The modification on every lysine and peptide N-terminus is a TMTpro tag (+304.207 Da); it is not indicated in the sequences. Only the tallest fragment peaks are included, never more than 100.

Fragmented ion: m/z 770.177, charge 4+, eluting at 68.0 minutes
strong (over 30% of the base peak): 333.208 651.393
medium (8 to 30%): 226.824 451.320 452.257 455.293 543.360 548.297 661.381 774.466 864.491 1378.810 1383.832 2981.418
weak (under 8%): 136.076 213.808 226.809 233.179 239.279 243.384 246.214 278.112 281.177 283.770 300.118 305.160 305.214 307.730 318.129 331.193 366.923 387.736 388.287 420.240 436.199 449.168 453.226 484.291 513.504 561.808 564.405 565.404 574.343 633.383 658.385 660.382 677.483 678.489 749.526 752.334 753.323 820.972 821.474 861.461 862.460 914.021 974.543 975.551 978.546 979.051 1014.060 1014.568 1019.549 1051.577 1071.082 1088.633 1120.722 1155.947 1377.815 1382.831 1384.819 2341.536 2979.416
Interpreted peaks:
- 543.360: y5
- 658.385: y6 +N[+0.9840]
- 820.972: y12^2
- 864.491: y13^2 +S
- 914.021: y14^2 +V
- 978.546: y15^2 +E
- 1014.060: y16^2 +A
- 1071.082: y17^2 +N
- 548.297: b3 +GGE
- 661.381: b4 +I
- 774.466: b5 +I
- 1051.577: b7 +YN
- 633.383: a4
- 136.076: Imm-Y
- 305.214: cleaved tag
- 821.474: y12^2+i
- 979.051: y15^2+i
- 1014.568: y16^2+i
Matches:
1. GGEIIYNAEVSGLNEHKN[+0.9840]GVVIR: firm
Modifications: deamidation on N18
Chemical formula: C123[13C]14H223N33[15N]4O42
Calculated monoisotopic mass: 3076.6802 Da
Matched intensity: 23%
Bond coverage: 11 of 22
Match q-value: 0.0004
Stretches of unproven order: G1-E3, G12-K17, G19-R23

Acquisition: enzyme=trypsin. Note that the instrument was Orbitrap Fusion Lumos.